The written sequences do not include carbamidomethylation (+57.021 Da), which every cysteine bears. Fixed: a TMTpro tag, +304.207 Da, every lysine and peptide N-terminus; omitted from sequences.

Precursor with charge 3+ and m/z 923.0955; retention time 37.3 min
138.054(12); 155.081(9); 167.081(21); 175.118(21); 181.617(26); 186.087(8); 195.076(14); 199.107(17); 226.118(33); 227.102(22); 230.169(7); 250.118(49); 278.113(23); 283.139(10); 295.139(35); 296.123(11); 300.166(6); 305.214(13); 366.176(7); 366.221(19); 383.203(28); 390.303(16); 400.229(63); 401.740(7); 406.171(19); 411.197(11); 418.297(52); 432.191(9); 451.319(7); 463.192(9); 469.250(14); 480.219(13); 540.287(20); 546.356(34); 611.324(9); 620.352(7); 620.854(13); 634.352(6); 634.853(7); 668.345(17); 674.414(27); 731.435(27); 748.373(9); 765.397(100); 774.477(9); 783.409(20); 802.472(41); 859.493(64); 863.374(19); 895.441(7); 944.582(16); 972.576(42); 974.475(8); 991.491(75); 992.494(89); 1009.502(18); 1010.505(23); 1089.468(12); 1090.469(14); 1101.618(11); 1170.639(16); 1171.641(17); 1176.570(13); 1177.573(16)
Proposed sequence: LQQGAGLES[+79.9663]PQGQPEPGAAS[+79.9663]PQR (99%)
PTMs: phosphorylation on S9 and phosphorylation on S20; Formula: C104[13C]7H182N32[15N]2O44P2; Monoisotopic mass: 2766.2700 Da; Precursor mass error: -1.9 ppm; Share of listed intensity explained: 71%; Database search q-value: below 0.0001; Protein match: Coiled-coil domain-containing protein 86 (CCDC86, Q9H6F5); Location: 72-94; Precursor neutral mass: 2766.265 Da
Labelled peaks: 765.397 -> y8-H3PO4, 992.494 -> y10-H3PO4 M+1, 991.491 -> y10-H3PO4, 859.493 -> b6, 400.229 -> y3, 418.297 -> b1, 972.576 -> b7, 802.472 -> b5, 546.356 -> b2, 226.118 -> int(PQ), 383.203 -> y3-NH3, 731.435 -> b4, 674.414 -> b3, 227.102 -> int(PE), 175.118 -> y1, 540.287 -> y5-H3PO4, 863.374 -> y8, 1171.641 -> b9-H3PO4 M+1, 199.107 -> int(PE-CO), 668.345 -> y7-H3PO4, 944.582 -> a7, 1177.573 -> y12-H3PO4 M+1, 1170.639 -> b9-H3PO4, 390.303 -> a1, 1090.469 -> y10 M+1, 469.250 -> y4-H3PO4, 305.214 -> cleaved tag, 1176.570 -> y12-H3PO4, 1089.468 -> y10, 411.197 -> int(PQGQ), 1101.618 -> b8, 283.139 -> int(PQG), 774.477 -> a5, 432.191 -> y8 2+, 611.324 -> y6-H3PO4, 155.081 -> int(PG), 186.087 -> int(QG)

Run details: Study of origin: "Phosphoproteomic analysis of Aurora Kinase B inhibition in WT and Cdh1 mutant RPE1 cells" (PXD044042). The sample was taken from Homo sapiens. Conditions of this sample: strain: RPE1; material: cells; tmt mix: wild type and Cdh1 mutant, barasertib and untreated. Proteins were digested with trypsin. Fragmentation by HCD; spectra measured on Orbitrap Eclipse.